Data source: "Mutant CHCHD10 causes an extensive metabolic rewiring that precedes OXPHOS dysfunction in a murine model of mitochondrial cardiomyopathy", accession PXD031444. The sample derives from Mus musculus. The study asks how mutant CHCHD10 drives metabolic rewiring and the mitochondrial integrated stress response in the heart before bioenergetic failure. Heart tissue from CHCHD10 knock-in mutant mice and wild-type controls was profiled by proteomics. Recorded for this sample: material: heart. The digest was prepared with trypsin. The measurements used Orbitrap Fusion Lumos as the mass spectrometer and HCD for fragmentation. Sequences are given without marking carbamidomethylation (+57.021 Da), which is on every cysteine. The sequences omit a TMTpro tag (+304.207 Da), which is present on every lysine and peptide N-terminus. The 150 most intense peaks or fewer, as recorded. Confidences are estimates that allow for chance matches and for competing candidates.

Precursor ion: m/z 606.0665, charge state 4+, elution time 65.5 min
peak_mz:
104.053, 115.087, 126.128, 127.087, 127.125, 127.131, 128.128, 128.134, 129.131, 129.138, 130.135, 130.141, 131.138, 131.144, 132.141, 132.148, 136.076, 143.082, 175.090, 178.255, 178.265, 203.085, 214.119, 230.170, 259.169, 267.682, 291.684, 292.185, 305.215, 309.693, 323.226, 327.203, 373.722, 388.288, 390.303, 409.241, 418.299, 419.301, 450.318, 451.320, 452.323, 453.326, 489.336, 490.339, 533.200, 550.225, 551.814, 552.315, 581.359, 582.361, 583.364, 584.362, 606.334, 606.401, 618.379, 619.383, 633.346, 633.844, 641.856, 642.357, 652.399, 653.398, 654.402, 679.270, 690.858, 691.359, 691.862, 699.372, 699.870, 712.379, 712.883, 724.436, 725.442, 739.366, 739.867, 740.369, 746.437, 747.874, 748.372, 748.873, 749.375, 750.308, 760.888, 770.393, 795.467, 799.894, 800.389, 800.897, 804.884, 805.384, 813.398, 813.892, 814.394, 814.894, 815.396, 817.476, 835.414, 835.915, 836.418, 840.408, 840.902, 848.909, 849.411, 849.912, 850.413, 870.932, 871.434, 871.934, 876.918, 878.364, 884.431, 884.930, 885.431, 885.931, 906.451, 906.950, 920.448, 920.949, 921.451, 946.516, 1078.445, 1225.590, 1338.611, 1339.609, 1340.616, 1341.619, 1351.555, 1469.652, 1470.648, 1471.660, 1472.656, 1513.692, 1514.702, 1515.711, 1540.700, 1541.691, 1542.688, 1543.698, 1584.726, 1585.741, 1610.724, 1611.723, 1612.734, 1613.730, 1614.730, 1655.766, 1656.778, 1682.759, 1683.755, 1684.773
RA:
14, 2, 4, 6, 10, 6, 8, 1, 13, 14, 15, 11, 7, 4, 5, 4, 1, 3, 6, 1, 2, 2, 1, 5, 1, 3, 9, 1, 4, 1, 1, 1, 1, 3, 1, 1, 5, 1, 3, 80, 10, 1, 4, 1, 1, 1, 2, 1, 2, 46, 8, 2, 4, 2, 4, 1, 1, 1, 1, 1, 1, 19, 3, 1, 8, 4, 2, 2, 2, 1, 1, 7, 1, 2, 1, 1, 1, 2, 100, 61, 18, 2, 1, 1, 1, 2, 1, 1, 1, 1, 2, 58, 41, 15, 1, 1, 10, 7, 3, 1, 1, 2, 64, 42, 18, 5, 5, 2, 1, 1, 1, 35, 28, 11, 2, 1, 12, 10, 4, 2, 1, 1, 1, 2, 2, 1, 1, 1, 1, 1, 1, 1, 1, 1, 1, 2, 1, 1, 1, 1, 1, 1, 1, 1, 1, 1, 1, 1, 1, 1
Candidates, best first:
- LAEQAERYDDMAAAMK | almost certain
Modifications: only the fixed ones
Formula: C91[13C]14H171N23[15N]4O33S2
Theoretical neutral mass: 2420.2325 Da
Precursor error: +1.8 ppm
Bonds covered: 15 of 15
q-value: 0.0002
Peak assignments:
* 104.053 = imm(M)
* 115.087 = int. AA-CO
* 126.128 = reporter
* 127.125 = reporter
* 127.131 = reporter
* 128.128 = reporter
* 128.134 = reporter
* 129.131 = reporter
* 129.138 = reporter
* 130.135 = reporter
* 130.141 = reporter
* 131.138 = reporter
* 131.144 = reporter
* 132.141 = reporter
* 132.148 = reporter
* 136.076 = imm(Y)
* 143.082 = int. AA
* 175.090 = int. MA-CO
* 203.085 = int. MA
* 214.119 = int. AAA
* 291.684 = y2 2+
* 292.185 = y2 2+ isotope
* 305.215 = whole tag
* 327.203 = y3 2+
* 390.303 = a1
* 418.299 = b1
* 419.301 = b1 isotope
* 451.320 = y1
* 452.323 = y1 isotope
* 453.326 = y1 2nd isotope
* 489.336 = b2
* 490.339 = b2 isotope
* 550.225 = int. RYDD
* 551.814 = b7 2+
* 552.315 = b7 2+ isotope
* 582.361 = y2
* 583.364 = y2 isotope
* 584.362 = y2 2nd isotope
* 618.379 = b3
* 619.383 = b3 isotope
* 633.346 = b8 2+
* 633.844 = b8 2+ isotope
* 653.398 = y3
* 654.402 = y3 isotope
* 690.858 = b9 2+
* 691.359 = b9 2+ isotope
* 691.862 = b9 2+ 2nd isotope
* 724.436 = y4
* 725.442 = y4 isotope
* 739.366 = b10-H2O 2+
* 739.867 = b10-H2O 2+ isotope
* 740.369 = b10-H2O 2+ 2nd isotope
* 746.437 = b4
* 748.372 = b10 2+
* 748.873 = b10 2+ isotope
* 749.375 = b10 2+ 2nd isotope
* 795.467 = y5
* 804.884 = b11-H2O 2+
* 805.384 = b11-H2O 2+ isotope
* 813.892 = b11 2+
* 814.394 = b11 2+ isotope
* 814.894 = b11 2+ 2nd isotope
* 815.396 = b11 2+ 3rd isotope
* 817.476 = b5
* 840.408 = b12-H2O 2+
* 849.411 = b12 2+
* 849.912 = b12 2+ isotope
* 850.413 = b12 2+ 2nd isotope
* 884.930 = b13 2+
* 885.431 = b13 2+ isotope
* 885.931 = b13 2+ 2nd isotope
* 920.448 = b14 2+
* 920.949 = b14 2+ isotope
* 921.451 = b14 2+ 2nd isotope
* 946.516 = b6